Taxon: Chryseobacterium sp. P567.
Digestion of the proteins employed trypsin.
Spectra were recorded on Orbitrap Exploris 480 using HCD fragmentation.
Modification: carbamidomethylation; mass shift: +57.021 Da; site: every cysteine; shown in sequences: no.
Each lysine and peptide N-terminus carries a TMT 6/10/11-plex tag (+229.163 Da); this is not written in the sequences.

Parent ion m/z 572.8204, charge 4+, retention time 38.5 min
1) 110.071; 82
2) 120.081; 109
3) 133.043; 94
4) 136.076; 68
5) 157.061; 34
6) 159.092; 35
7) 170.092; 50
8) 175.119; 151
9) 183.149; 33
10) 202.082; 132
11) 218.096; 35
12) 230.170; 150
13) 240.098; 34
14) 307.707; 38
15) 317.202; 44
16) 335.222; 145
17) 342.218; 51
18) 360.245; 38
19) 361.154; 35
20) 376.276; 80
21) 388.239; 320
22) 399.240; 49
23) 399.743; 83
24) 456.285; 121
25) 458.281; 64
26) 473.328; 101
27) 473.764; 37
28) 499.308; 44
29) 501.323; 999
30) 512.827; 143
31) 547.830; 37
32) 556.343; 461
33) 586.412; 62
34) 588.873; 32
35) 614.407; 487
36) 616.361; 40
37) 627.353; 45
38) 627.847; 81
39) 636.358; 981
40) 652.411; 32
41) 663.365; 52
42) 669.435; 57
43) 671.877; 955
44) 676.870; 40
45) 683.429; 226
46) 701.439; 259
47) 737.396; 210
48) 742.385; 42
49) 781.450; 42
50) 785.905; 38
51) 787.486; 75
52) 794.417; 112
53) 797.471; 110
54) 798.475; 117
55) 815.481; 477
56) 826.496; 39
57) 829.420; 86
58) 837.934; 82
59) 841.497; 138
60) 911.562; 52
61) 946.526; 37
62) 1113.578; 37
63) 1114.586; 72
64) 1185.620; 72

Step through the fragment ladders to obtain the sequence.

A precursor at m/z 572.8204 with charge 4+ means a neutral mass of 2287.252 Da.

The y ladder begins at 19.018 (water plus a proton) and is read from the C-terminus:
y1 175.119: +156.101 = R
y3 669.435: +494.316 = a gap (could be H + K(+229.16), in either order)
y4 798.475: +129.040 = E
y5 911.562: +113.087 = L/I
From the end of the y ladder to the whole peptide (MH+): 1376.70 = a stretch of undetermined residues

Reading from the N-terminal end, the b series starts at a proton (1.007):
b1 317.202: +316.195 = S with the terminal +229.16
b2 388.239: +71.037 = A
b3 501.323: +113.084 = L/I
b4 614.407: +113.084 = L/I
b5 701.439: +87.032 = S
b6 815.481: +114.042 = N
b7 946.526: +131.045 = M

Given the precursor mass, the b ion at 946.526 and the y ion at 911.562 break bonds that are 431.18 apart: a stretch of undetermined residues

From these steps alone: SALLSNM[431.18 Da]LE[494.316 Da]R. I and L are not distinguished.

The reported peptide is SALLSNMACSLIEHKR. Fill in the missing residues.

The gap of 431.18 is AC[Carbamidomethyl]SL, calculated 431.184.
The gap of 494.316 is HK[TMT6plex], calculated 494.317.
The peptide's calculated mass is 2287.255 Da.

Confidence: secure
Fragment matches: imm H 110.071 | imm C(cam) 133.043 | y1 175.119 | internal SN 202.082 | cleaved tag 230.170 | b1 317.202 | y3++ 335.222 | y6+++ 342.218 | a2 360.245 | internal CSL 361.154 | b2 388.239 | y4++ 399.743 | y5++ 456.285 | a3 473.328 | b3 501.323 | y6++ 512.827 | y7-NH3++ 547.830 | y7++ 556.343 | a4 586.412 | b4 614.407 | y8-H2O++ 627.353 | y8-NH3++ 627.847 | y8++ 636.358 | y3-NH3 652.411 | y9-NH3++ 663.365 | y3 669.435 | y9++ 671.877 | b5-H2O 683.429 | b5 701.439 | y10++ 737.396 | y4-NH3 781.450 | y11-NH3++ 785.905 | a6 787.486 | y11++ 794.417 | b6-H2O 797.471 | y4 798.475 | b6 815.481 | y12-NH3++ 829.420 | y12++ 837.934 | y5 911.562 | b7 946.526